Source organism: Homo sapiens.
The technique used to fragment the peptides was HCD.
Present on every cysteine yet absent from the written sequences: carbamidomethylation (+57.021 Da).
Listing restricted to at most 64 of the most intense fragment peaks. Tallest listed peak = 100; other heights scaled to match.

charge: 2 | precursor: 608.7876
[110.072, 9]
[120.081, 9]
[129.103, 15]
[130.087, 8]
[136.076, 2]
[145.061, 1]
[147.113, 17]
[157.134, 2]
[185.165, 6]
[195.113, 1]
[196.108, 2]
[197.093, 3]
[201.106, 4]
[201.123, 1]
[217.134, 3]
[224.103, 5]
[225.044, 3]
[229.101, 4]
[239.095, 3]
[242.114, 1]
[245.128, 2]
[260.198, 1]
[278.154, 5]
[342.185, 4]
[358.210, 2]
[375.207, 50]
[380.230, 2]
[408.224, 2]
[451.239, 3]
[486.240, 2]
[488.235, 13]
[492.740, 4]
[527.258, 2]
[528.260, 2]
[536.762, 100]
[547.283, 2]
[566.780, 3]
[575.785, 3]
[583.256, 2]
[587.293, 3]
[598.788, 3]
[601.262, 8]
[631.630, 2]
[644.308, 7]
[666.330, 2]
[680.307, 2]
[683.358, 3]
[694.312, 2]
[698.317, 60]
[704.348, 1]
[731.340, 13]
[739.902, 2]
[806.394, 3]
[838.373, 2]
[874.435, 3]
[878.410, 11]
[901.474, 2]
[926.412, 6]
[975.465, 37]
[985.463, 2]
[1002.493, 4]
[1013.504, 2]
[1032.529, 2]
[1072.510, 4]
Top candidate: GSPPFSGPDPMK
Chance of being right: 99%
Modified residues: none | Formula: C54H81N13O17S | Monoisotopic mass: 1215.5594 Da | Precursor error: +1.0 ppm | Matched intensity: 66% | Protein: cGMP-dependent protein kinase 1 (PRKG1, Q13976) | Observed mass: 1215.561 Da
Peaks accounted for:
y1 147.113
y2 278.154
y3 375.207
y5 587.293
y6 644.308
y7 731.340
y8 878.410
y9 975.465
y9²⁺ 488.235
y10 1072.510
y10²⁺ 536.762
b2 145.061
b3 242.114
b5 486.240
y1-H2O 129.103
y1-NH3 130.087
b3-H2O 224.103
int(PP) 195.113
int(PM-CO) 201.106
int(PF-CO) 217.134
int(PM) 229.101
int(PF) 245.128
int(PPF) 342.185
int(PFSGPD) 601.262
imm. F 120.081